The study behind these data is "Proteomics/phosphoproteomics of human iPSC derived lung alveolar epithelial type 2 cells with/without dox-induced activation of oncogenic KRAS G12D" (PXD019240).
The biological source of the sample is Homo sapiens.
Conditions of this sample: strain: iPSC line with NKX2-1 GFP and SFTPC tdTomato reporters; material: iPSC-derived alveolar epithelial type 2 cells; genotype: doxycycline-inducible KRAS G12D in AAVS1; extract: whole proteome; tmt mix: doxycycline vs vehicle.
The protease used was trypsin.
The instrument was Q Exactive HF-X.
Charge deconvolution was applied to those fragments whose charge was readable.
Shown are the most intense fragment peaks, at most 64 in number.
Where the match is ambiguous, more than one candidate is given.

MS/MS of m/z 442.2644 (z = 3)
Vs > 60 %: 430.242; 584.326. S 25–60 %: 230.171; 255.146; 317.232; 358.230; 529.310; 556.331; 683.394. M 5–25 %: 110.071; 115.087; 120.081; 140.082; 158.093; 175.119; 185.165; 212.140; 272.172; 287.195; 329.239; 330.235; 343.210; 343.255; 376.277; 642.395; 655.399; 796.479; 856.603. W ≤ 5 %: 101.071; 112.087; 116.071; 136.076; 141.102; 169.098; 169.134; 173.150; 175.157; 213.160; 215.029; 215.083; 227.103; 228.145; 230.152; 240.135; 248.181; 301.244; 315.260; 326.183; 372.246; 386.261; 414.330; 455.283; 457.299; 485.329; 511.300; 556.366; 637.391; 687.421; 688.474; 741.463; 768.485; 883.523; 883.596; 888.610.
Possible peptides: {"[+229.1629]-GAPEVLVSAPR": "near certain, 99%"}
Modified residues: a TMT 6/10/11-plex tag on the N-terminus
Elemental formula: C56[13C]4H102N15[15N]O17
Mass error: +0.0 ppm
Backbone bonds with an ion: 10 of 10
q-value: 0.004
Organism: Homo sapiens
Precursor neutral mass: 1323.771 Da
Order not fixed by the main ion series: none
Peaks accounted for: 175.119 [y1] | 272.172 [y2] | 343.210 [y3] | 430.242 [y4] | 529.310 [y5] | 642.395 [y6] | 741.463 [y7] | 287.195 [b1] | 358.230 [b2] | 455.283 [b3] | 584.326 [b4] | 683.394 [b5] | 796.479 [b6] | 158.093 [y1-NH3] | 255.146 [y2-NH3] | 326.183 [y3-NH3] | 511.300 [y5-H2O] | 330.235 [a2] | 556.331 [a4] | 655.399 [a5] | 768.485 [a6] | 141.102 [int. AP-CO] | 169.098 [int. AP] | 185.165 [int. VL-CO] | 213.160 [int. VL] | 227.103 [int. PE] | 112.087 [imm R-NH3] | 230.171 [whole tag]